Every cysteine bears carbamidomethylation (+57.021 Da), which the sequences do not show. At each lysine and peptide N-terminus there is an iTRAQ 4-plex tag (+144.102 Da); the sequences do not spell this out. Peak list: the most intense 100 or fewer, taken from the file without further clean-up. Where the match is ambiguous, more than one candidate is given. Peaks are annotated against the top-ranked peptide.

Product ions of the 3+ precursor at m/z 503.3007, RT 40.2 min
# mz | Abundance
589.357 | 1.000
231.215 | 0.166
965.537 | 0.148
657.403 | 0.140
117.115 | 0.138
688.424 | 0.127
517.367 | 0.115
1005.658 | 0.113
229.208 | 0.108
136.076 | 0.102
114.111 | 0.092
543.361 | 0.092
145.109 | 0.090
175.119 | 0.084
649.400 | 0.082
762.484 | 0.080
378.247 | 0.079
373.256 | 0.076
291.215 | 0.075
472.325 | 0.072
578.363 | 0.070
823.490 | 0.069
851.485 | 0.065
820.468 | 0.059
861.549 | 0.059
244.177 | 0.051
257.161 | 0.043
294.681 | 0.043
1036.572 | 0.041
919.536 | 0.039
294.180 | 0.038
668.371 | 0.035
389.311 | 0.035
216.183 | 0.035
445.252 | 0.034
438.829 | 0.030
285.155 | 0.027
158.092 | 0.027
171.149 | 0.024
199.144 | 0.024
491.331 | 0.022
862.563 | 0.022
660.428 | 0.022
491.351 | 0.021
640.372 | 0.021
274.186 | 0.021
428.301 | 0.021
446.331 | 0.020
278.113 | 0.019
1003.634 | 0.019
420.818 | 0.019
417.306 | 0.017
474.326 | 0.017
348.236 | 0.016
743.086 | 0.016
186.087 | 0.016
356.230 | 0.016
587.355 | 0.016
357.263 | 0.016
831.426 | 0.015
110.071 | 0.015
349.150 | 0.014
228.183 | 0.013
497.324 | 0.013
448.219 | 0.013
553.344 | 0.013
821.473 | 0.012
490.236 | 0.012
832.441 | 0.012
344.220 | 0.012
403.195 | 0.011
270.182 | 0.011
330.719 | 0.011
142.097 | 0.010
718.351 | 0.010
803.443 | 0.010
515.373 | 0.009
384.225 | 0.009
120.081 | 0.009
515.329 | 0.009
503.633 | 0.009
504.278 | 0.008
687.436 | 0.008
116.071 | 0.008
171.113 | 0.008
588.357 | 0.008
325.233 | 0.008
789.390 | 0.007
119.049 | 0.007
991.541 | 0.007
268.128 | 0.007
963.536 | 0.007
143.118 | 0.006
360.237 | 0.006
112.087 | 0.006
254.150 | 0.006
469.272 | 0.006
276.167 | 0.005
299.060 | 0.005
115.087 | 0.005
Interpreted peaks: immonium R-NH3 112.09 | reporter 114.11 | reporter 117.12 | immonium Y 136.08 | AV-CO internal 143.12 | intact tag 145.11 | y1-NH3 158.09 | AV internal 171.11 | VV-CO internal 171.15 | y1 175.12 | NA internal 186.09 | VV internal 199.14 | y2-NH3 257.16 | AVV internal 270.18 | y2 274.19 | YN internal 278.11 | NAV internal 285.16 | YNA internal 349.15 | y3-NH3 356.23 | y3 373.26 | NAVV internal 384.23 | a1 389.31 | b1 417.31 | a2 446.33 | VYNA internal 448.22 | y4 472.33 | b2 474.33 | y5 543.36 | b3 589.36 | y6-NH3 640.37 | y6 657.40 | a4 660.43 | b4 688.42 | y7-NH3 803.44 | y7 820.47 | y7 13C 821.47 | a5 823.49 | b5 851.49 | y8 919.54 | b6 965.54 | b7 1036.57
Interpretation: KGDVYNAVVVR - confident
Mods: only the fixed ones
Error: +2.7 ppm
Intensity explained: 63%
Bond coverage: 10 of 10
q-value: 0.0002
Protein: Large ribosomal subunit protein uL14 (rplN, Q5F5T7)
Protein positions: 54-64
Observed mass: 1506.880 Da
Probable second peptide in the scan: VIASLSK, 2+, precursor 503.33. Ions: y1 291.22 | b2 357.26 | y2 378.25 | b3 428.30 | y3 491.33 | b4 515.33 | y4 578.36 | y5 649.40 | y6 762.48

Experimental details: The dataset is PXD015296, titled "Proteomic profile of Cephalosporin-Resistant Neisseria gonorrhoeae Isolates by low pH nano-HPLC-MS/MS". The analysed material came from Neisseria gonorrhoeae. Recorded for this sample: material: cells; medium: GC agar; time: 20 h growth; extract: whole-cell lysate, tryptic peptides; itraq channels: reference strain ATCC 49226 (114) and three cephalosporin-resistant clinical isolates (115, 116, 117). The enzyme used for digestion was trypsin. The experiment used Q Exactive as its mass spectrometer.